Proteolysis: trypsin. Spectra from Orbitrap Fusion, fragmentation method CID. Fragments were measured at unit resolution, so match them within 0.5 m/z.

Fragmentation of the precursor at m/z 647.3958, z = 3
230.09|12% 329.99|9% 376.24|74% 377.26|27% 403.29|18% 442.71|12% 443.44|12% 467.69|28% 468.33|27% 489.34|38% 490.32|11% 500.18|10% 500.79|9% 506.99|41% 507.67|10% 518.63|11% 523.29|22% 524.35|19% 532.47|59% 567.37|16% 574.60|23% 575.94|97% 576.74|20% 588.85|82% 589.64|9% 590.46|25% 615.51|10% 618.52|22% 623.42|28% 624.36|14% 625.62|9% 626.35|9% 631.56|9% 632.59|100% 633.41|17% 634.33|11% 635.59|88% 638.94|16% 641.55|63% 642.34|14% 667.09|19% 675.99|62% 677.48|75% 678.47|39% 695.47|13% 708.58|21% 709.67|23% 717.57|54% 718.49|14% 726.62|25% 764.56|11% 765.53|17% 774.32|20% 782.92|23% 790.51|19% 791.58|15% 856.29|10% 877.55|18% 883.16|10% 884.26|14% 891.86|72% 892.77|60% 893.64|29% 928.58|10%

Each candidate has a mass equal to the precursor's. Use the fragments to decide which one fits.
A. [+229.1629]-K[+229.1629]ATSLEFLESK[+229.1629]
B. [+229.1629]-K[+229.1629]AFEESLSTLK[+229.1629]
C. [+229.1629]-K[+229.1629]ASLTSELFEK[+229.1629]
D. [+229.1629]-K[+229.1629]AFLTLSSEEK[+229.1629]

B
Ion matches (b and y): 6 for A, 16 for B, 8 for C and 9 for D.

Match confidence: near certain
What each peak is:
| m/z | ion |
|---|---|
| 376.24 | y1 |
| 489.34 | y2 |
| 590.46 | y3 |
| 677.48 | y4 |
| 790.51 | y5 |
| 877.55 | y6 |
| 329.99 | b2^2 |
| 403.29 | b3^2 |
| 532.47 | b5^2 |
| 575.94 | b6^2 |
| 632.59 | b7^2 |
| 675.99 | b8^2 |
| 726.62 | b9^2 |
| 782.92 | b10^2 |
| 717.57 | b9-H2O^2 |
| 377.26 | y1 isotope |
| 490.32 | y2 isotope |
| 678.47 | y4 isotope |